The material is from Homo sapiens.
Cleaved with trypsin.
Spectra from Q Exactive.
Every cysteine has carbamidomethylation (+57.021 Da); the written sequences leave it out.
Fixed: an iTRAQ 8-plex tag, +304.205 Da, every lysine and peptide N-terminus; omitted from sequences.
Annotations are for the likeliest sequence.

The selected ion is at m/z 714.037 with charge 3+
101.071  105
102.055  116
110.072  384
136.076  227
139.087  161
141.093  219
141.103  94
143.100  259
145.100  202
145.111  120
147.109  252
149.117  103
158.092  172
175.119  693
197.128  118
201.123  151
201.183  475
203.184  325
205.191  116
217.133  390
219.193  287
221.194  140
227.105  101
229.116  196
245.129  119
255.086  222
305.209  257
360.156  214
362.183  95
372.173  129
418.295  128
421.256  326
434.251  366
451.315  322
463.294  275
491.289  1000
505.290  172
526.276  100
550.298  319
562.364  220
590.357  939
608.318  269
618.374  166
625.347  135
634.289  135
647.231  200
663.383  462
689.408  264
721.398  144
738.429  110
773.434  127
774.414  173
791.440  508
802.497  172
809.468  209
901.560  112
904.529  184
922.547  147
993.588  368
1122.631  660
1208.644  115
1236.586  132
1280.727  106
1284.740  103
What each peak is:
175.119	y1 +R
421.256	y3 +FV
550.298	y4 +E
663.383	y5 +L
791.440	y6 +Q
904.529	y7 +I
491.289	b1 +W
590.357	b2 +V
1236.586	b8
158.092	y1-NH3
773.434	y6-H2O
774.414	y6-NH3
463.294	a1
562.364	a2
360.156	PFD internal
647.231	PFDGDD internal
101.071	Q immonium
102.055	E immonium
Possible peptides:
1. WVPFDGDDIQLEFVR (99%)
Explained intensity: 39% | Backbone bonds with an ion: 8 of 14 | Protein: Dolichyl-diphosphooligosaccharide--protein glycosyltransferase 48 kDa subunit (DDOST, P39656) | Species: Homo sapiens
Likely also present: EALAIVFFGR (2+, m/z 713.92): b2 505.290, y4 526.276, b3 618.374, y5 625.347, y6 738.429, b5 802.497, y7 809.468, b6 901.560, y8 922.547, y9 993.588